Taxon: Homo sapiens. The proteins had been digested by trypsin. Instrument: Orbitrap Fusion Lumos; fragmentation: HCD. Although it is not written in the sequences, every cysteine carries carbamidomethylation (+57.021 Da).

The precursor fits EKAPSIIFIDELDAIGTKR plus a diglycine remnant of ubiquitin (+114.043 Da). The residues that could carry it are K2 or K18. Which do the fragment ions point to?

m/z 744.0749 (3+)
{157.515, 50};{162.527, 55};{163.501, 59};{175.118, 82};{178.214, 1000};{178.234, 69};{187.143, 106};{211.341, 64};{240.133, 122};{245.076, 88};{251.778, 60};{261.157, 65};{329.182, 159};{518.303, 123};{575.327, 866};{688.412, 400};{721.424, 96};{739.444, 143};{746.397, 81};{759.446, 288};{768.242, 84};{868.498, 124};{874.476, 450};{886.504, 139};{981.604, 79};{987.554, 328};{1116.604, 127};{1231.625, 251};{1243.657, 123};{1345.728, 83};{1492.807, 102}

K18 fits y4 at 575.327, y5 at 688.412 and y7 at 874.476; the alternative, K2, fails to. Site = K18; peptide = EKAPSIIFIDELDAIGTK(+114.04)R.

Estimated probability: 99%
Marked peaks: [(175.12, "y1"), (240.13, "b2-H2O"), (245.08, "internal DE"), (261.16, "internal IF"), (329.18, "b3"), (518.30, "y3"), (575.33, "y4"), (688.41, "y5"), (721.42, "b7-H2O"), (739.44, "b7"), (746.40, "y12²⁺"), (759.45, "y6"), (868.50, "b8-H2O"), (874.48, "y7"), (886.50, "b8"), (987.55, "y8"), (1116.60, "y9"), (1231.63, "y10"), (1243.66, "b11")]